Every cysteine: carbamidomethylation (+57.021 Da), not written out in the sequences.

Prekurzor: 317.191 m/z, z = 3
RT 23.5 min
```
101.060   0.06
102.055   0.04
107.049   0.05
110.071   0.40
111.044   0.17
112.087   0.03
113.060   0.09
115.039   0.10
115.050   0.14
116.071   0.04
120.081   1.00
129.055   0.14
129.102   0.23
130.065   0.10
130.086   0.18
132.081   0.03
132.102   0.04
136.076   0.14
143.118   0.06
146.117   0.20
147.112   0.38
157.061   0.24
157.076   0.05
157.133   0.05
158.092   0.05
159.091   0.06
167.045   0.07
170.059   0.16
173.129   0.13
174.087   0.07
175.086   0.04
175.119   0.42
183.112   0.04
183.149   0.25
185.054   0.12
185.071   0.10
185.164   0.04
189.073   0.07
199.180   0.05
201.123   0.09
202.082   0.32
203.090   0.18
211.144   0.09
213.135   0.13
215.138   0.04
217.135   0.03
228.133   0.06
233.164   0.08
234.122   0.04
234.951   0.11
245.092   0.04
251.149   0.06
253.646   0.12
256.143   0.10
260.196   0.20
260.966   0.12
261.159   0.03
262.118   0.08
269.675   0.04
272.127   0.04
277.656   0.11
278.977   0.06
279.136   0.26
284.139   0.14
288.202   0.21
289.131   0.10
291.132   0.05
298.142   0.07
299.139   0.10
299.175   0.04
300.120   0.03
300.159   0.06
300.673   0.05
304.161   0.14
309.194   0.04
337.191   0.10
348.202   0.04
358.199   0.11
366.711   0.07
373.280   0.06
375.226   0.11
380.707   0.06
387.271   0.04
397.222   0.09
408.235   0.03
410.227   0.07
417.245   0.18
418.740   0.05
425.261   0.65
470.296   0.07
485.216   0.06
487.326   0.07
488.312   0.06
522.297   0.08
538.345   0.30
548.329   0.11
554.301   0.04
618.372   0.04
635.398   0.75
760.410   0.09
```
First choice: LSNPLHLR
Certainty: confident, 99%
Runners-up: -
Monoisotopic mass: 948.5505 Da | Matched intensity: 30% | Cleavages seen: 7 of 7 | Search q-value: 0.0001
Annotated peaks:
- imm. H, 110.071
- imm. R-NH3, 112.087
- y1-NH3, 158.092
- a2, 173.129
- y1, 175.119
- b2-H2O, 183.112
- b2, 201.123
- y3 2+, 213.135
- y4 2+, 269.675
- y2, 288.202
- b3-NH3, 298.142
- int. PLH, 348.202
- y6-NH3 2+, 366.711
- y6 2+, 375.226
- y3-NH3, 408.235
- y7-NH3 2+, 410.227
- y7 2+, 418.740
- y3, 425.261
- y4, 538.345
- y5-NH3, 618.372
- y5, 635.398

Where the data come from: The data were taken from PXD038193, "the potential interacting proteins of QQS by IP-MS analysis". The specimen is from Arabidopsis thaliana. Sample details: material: anthers; time: flower stage 12-15; genotype: QQS overexpression (35S:QQS-GFP); extract: anti-GFP immunoprecipitation. Enzyme: trypsin. Instrument: LTQ, HCD.